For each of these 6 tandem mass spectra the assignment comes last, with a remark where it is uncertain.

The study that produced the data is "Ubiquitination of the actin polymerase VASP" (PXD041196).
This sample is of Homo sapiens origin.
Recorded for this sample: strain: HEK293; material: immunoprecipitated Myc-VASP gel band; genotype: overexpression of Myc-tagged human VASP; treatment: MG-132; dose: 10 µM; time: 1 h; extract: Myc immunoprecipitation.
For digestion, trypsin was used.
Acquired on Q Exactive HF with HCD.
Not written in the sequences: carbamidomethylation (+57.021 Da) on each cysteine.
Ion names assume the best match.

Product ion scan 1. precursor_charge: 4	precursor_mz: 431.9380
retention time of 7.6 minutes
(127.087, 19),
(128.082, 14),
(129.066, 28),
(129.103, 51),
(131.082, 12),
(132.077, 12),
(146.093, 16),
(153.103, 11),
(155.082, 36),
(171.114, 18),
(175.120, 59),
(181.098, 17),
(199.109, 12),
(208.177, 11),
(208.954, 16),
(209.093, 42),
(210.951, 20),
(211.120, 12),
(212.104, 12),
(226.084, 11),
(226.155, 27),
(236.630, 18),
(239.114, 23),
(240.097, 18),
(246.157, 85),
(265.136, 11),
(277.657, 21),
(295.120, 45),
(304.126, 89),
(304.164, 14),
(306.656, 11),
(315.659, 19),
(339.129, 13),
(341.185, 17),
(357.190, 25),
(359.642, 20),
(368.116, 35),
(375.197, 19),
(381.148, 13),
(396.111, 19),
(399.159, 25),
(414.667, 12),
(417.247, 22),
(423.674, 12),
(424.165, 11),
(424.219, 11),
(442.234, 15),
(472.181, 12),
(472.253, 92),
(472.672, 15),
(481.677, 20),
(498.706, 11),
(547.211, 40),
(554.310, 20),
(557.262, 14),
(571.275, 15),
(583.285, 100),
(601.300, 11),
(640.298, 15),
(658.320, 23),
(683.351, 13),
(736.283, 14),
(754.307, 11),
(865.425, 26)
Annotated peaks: y1 +R (175.120) | y2 +A (246.157) | y3 +E (375.197) | y4 +P (472.253) | y4^2 (236.630) | y6 +EE[Cation:Al] (754.307) | y8^2 +NQ (498.706) | b2 +TP (199.109) | b4 +KD (442.234) | b5 +E (571.275) | y3-H2O (357.190) | y5-H2O^2 (304.126) | y6-H2O (736.283) | b2-H2O (181.098) | b4-H2O (424.219) | b6-H2O (640.298) | a2 (171.114) | internal PKD (341.185) | internal PKDES (557.262)
Suggested sequence: TPKDESANQEEPEAR with an aluminium ion in place of three protons (+23.958 Da); the site is not settled
Estimated probability: 0.90
Alternatives: n/a

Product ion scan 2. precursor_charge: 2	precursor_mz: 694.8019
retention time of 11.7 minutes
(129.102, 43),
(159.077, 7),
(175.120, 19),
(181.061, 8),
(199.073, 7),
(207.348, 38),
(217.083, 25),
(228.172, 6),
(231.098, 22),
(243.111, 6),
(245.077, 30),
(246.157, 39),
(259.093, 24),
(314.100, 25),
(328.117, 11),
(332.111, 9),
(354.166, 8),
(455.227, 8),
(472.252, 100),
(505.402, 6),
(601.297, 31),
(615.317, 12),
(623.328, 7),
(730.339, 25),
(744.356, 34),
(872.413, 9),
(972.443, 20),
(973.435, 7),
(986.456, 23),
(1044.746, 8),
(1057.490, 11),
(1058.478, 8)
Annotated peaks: y1 +R (175.120) | y2 +A (246.157) | y4 +PE (472.252) | y5 +E (601.297) | y6 +E[Methyl] (744.356) | y7 +Q (872.413) | y8 +N (986.456) | y9 +A (1057.490) | b2 +DE (245.077) | b3 +S (332.111) | y4-NH3 (455.227) | b3-H2O (314.100) | a2 (217.083) | internal SA (159.077) | internal NQ (243.111)
Suggested sequence: DESANQE[Methyl]EPEAR
Estimated probability: 0.70
Alternatives: DESANQEE[Methyl]PEAR, probability 0.15
Positional isomers that this scan does not fully resolve.

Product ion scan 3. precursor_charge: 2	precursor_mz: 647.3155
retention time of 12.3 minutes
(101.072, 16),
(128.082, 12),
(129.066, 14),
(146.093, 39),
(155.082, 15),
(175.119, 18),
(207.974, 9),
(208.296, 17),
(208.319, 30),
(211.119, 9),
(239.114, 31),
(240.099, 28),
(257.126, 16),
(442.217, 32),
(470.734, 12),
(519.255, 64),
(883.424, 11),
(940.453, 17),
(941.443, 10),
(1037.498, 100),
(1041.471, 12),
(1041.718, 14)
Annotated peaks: y1 +R (175.119) | y7 (883.424) | y7^2 (442.217) | y8 +G (940.453) | y8^2 (470.734) | y9 +P (1037.498) | y9^2 (519.255) | b2 +QQ (257.126) | b2-H2O (239.114) | b2-NH3 (240.099) | a1 (101.072) | internal PG (155.082)
Suggested sequence: QQPGP[Oxidation]SEHIER
Estimated probability: 0.20
Alternatives: QQPGPSEH[Oxidation]IER, probability 0.20
Positional isomers that this scan does not fully resolve.

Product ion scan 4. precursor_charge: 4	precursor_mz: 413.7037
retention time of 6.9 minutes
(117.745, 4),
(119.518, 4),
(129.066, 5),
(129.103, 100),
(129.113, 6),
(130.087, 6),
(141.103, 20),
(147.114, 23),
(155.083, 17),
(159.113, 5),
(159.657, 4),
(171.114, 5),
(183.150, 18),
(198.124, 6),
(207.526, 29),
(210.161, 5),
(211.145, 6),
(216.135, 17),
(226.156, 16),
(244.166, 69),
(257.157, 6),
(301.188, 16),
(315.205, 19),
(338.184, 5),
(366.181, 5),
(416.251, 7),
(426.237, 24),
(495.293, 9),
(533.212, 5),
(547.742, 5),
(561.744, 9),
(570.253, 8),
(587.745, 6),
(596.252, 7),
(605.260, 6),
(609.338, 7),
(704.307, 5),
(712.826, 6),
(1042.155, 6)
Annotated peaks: y1 +K (147.114) | y2 +P (244.166) | y4 +TA (416.251) | y5^2 +P (257.157) | y12^2 (605.260) | y14^2 +SK (712.826) | b3 +KVS (315.205) | b11^2 (570.253) | y1-H2O (129.103) | y1-NH3 (130.087) | y2-H2O (226.156) | y5-H2O (495.293) | y7-H2O (609.338) | y12-H2O^2 (596.252) | y14-NH3^2 (704.307) | b2-H2O (210.161) | b2-NH3 (211.145) | b11-NH3^2 (561.744)
Suggested sequence: KVSKQEEASGGPTAPK + a calcium ion in place of two protons (+37.947 Da) (site open)
Estimated probability: 0.40
Alternatives: n/a

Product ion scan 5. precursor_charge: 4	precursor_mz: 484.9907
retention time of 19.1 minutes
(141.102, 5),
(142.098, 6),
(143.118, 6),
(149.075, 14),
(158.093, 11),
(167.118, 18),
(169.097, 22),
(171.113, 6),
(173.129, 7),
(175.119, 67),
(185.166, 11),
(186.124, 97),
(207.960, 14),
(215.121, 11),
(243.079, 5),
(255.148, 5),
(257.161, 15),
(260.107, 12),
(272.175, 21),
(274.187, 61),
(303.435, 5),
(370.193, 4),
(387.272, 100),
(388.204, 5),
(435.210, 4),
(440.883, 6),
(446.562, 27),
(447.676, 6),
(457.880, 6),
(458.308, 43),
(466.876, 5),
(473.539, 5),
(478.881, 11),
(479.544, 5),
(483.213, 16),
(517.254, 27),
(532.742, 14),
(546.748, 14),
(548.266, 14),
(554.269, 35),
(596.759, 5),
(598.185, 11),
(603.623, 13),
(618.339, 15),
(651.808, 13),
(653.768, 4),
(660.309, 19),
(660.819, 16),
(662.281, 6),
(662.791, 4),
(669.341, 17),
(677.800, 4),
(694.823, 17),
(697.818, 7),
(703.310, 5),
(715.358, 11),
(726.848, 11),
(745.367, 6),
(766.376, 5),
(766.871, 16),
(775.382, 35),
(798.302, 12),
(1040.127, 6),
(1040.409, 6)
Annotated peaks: y1 +R (175.119) | y2 +V (274.187) | y3 +I (387.272) | y4 +A (458.308) | y5 +C (618.339) | y12^2 (726.848) | y13^2 +P (775.382) | b3 +KMQ (388.204) | b7^2 (447.676) | b9^2 +VV (546.748) | b11^2 +IN (660.309) | y1-NH3 (158.093) | y2-NH3 (257.161) | y6-NH3 (715.358) | y13-H2O^2 (766.376) | y13-NH3^2 (766.871) | b3-H2O (370.193) | internal MQ (260.107)
Suggested sequence: KMQPDQQVVINCAIVR plus a calcium ion in place of two protons (+37.947 Da), site not determined
Estimated probability: 0.90
Alternatives: n/a

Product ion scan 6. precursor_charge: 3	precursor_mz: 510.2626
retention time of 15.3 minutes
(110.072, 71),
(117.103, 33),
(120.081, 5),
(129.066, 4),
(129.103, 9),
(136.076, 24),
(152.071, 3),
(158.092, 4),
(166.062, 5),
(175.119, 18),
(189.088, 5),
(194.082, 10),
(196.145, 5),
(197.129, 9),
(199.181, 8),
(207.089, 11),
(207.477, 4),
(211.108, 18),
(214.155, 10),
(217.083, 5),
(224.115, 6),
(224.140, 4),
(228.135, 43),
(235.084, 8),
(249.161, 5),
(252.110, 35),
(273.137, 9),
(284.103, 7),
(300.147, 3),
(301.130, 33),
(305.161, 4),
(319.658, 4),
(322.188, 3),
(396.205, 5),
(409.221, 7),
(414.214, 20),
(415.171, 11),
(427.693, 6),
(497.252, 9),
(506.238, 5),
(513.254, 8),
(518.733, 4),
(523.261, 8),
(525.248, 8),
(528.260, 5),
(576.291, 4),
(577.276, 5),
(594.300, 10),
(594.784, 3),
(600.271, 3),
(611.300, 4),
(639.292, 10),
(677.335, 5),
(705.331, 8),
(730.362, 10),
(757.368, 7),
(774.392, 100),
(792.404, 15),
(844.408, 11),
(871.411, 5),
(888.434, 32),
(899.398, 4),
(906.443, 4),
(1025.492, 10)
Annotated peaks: no assignments
Suggested sequence: unknown